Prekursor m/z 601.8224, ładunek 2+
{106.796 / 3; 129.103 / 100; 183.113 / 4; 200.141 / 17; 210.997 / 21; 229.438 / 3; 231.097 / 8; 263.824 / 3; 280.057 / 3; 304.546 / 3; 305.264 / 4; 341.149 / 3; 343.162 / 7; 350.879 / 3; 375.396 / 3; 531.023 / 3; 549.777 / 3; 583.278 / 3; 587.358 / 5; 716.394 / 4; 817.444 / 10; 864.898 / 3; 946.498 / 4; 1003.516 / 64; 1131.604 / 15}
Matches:
  AKGETEAEVIR | 0.99
Mods: none
Monoisotopic mass: 1201.6303 Da
Precursor mass error: -0.0 ppm
Bond coverage: 6 of 10
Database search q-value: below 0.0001
Protein: Flotillin-like protein FloT (floT, O32076)
Measured neutral mass: 1201.630 Da
Order not shown by the fragments: A7-R11
Peak identities:
y9 1003.516
b2 200.141
y10 1131.604
y7 817.444
ET internal 231.097
y5 587.358
y8 946.498
b2-NH3 183.113
y6 716.394

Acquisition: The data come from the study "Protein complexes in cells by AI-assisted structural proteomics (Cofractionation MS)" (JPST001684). The biological source of the sample is Bacillus subtilis subsp. subtilis str. 168. Sample details: strain: 168. The proteins were cleaved with trypsin. Instrument = Q Exactive.